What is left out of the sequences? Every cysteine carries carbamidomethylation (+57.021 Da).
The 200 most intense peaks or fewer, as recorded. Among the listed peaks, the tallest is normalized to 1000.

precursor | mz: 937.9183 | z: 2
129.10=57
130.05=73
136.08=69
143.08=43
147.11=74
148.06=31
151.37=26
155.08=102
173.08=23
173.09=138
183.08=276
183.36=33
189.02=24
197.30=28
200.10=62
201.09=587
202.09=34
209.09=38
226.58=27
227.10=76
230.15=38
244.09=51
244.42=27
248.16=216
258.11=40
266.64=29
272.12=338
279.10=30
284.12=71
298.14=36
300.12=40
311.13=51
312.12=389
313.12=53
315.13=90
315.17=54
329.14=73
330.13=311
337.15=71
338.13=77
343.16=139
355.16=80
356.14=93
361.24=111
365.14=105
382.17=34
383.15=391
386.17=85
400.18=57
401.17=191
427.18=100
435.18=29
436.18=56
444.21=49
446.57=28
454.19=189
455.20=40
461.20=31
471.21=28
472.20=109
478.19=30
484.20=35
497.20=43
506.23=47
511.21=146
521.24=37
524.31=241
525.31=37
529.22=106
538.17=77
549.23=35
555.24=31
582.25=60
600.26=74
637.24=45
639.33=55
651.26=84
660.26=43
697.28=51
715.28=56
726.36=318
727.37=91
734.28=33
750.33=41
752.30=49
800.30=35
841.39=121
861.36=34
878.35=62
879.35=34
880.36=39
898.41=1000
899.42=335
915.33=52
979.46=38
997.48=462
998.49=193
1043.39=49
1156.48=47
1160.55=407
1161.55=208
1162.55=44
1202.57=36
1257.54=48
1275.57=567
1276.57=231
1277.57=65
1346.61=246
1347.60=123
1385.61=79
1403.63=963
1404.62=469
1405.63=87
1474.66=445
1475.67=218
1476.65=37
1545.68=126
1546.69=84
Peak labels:
mz,ion
147.11,y1
248.16,y2
361.24,y3
524.31,y4
639.33,y5
726.36,y6
841.39,y7
898.41,y8
997.48,y9
1160.55,y10
1275.57,y11
1346.61,y12
1403.63,y13
1474.66,y14
201.09,b2
330.13,b3
401.17,b4
472.20,b5
529.22,b6
600.26,b7
715.28,b8
878.35,b9
129.10,y1-H2O
230.15,y2-H2O
1385.61,y13-H2O
183.08,b2-H2O
312.12,b3-H2O
383.15,b4-H2O
454.19,b5-H2O
511.21,b6-H2O
582.25,b7-H2O
697.28,b8-H2O
173.09,a2
444.21,a5
143.08,internal AA
200.10,internal AAG
244.09,internal GAD
272.12,internal AEA
279.10,internal DY
315.13,internal AGAD
329.14,internal EAAG
343.16,internal AEAA
435.18,internal DYVG
136.08,imm. Y
202.09,b2 13C
313.12,b3-H2O 13C
455.20,b5-H2O 13C
525.31,y4 13C
727.37,y6 13C
879.35,b9 13C
899.42,y8 13C
998.49,y9 13C
1161.55,y10 13C
1162.55,y10 13C2
1276.57,y11 13C
1277.57,y11 13C2
1404.62,y13 13C
1405.63,y13 13C2
1475.67,y14 13C
Putative peptide: EAEAAGADYVGDSDYITK 99%
Modified residues: none
Molecular formula: C80H119N19O33
Calculated monoisotopic mass: 1873.8218 Da
Intensity explained: 79%
Protein's organism: Bacillus atrophaeus
Measured neutral mass: 1873.822 Da
Stretches of unproven order: E1-A2

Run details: In terms of species, the sample is from Bacillus atrophaeus ATCC 9372. Sample conditions: strain: ATCC 9372; material: spores; extract: SDS-PAGE single band, trypsin digest. Cleaved with trypsin. The measurements were made on Q Exactive HF.